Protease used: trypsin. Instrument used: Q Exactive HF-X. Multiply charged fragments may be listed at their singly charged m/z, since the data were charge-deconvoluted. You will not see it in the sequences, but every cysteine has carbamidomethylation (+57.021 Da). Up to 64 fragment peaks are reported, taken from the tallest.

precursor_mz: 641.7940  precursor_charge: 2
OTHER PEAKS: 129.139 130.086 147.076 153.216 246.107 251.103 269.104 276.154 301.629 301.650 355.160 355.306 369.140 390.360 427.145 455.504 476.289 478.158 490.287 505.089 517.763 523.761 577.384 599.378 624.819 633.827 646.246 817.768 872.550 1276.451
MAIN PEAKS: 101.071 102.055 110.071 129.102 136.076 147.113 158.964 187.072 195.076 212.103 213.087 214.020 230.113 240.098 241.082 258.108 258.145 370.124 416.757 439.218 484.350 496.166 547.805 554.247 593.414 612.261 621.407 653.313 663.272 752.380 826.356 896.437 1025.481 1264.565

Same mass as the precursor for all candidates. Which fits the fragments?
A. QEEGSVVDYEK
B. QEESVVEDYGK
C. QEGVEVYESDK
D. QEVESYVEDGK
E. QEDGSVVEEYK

Choose A, QEEGSVVDYEK. b and y ions with a match: 9 for A, 4 for B, 3 for C, 3 for D and 4 for E.

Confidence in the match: very strong
Peak labels: 653.31 = y5; 439.22 = y3; 896.44 = y8; 554.25 = y4; 241.08 = b2-NH3; 147.11 = y1; 102.06 = imm E; 752.38 = y6; 1025.48 = y9; 826.36 = b8-H2O; 136.08 = imm Y; 230.11 = a2; 240.10 = b2-H2O; 129.10 = y1-H2O; 258.15 = y2-H2O; 258.11 = b2; 187.07 = internal-EG; 370.12 = b3-NH3; 612.26 = b6-H2O; 101.07 = a1; 130.09 = y1-NH3; 276.15 = y2; 427.15 = b4-NH3; 369.14 = b3-H2O